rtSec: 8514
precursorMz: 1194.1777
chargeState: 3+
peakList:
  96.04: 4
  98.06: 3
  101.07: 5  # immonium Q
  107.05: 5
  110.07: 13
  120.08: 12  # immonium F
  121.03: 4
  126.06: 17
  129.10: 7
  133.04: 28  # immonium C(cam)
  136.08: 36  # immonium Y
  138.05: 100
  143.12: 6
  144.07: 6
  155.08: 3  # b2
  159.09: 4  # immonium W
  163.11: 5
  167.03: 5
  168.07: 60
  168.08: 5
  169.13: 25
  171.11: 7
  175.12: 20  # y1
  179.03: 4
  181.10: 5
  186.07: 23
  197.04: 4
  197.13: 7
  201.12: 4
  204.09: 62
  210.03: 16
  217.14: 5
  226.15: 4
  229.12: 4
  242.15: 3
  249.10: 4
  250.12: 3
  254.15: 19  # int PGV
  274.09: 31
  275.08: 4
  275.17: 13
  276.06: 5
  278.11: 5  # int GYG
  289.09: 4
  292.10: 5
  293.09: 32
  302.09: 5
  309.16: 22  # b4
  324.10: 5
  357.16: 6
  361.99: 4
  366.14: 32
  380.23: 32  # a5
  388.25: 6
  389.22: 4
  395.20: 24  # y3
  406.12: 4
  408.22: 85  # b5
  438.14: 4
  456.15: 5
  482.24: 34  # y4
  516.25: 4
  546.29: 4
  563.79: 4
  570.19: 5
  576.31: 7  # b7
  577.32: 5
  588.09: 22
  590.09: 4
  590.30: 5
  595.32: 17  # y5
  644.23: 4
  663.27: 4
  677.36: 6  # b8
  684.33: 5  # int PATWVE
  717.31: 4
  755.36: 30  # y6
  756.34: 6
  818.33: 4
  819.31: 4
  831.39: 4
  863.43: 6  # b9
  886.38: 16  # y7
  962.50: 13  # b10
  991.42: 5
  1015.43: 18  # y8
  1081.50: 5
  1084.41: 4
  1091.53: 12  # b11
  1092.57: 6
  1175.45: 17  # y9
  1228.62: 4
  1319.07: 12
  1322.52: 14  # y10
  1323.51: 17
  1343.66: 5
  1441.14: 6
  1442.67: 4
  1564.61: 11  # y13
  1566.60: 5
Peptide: PGPGVPATWVESC[Carbamidomethyl]TC[Carbamidomethyl]PVGYGGQFC[Carbamidomethyl]EMC[Carbamidomethyl]LSGYR at M+1
P(correct): 85%
Close rivals: something unlisted [15%]
Mods: carbamidomethylation on C13, carbamidomethylation on C15, carbamidomethylation on C24 and carbamidomethylation on C27
Chemical formula: C154H227N41O48S5
Share of listed intensity explained: 40%
Backbone bonds with an ion: 18 of 31
From protein: Laminin subunit gamma-1 (LAMC1, P11047)

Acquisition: The sample is from Homo sapiens. Digestion protease: trypsin. Fragmentation type: HCD.